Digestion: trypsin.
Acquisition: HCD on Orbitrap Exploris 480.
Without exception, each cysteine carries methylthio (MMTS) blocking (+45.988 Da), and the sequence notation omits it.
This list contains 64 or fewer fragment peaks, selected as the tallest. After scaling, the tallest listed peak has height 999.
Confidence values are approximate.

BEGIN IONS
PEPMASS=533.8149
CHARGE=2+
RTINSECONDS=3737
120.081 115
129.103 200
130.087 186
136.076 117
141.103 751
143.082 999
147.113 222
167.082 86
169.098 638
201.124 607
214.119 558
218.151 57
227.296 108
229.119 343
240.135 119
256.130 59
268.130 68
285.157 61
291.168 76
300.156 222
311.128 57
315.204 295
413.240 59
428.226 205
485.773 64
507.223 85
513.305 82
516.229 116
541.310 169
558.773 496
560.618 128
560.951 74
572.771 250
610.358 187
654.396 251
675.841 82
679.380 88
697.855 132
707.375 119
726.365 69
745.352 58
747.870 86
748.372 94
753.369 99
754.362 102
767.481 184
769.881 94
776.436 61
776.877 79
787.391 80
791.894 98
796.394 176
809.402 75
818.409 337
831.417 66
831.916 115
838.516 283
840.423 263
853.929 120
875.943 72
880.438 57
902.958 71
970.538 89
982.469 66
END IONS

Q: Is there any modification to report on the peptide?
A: Nope.

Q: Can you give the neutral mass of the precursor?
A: The m/z less the proton mass (1.00728), all multiplied by 2, is 1065.615 Da.

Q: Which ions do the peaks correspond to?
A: 147.113 -> y1 +K | 291.168 -> y3 +GS | 428.226 -> y4 +H | 541.310 -> y5 +I | 654.396 -> y6 +I | 767.481 -> y7 +L | 838.516 -> y8 +A | 229.119 -> b2 +DL | 300.156 -> b3 +A | 413.240 -> b4 +L | 129.103 -> y1-H2O | 130.087 -> y1-NH3 | 201.124 -> a2

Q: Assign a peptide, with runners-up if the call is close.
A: DLALIIHGSK
Probability correct: 0.99
Could also be: -

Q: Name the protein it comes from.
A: Cytosolic isocitrate dehydrogenase [NADP] (CICDH, Q9SRZ6), residues 375 to 384 (shared; other genes: 1).

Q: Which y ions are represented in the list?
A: y1, y3, y4, y5, y6, y7 and y8.

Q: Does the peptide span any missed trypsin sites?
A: None present.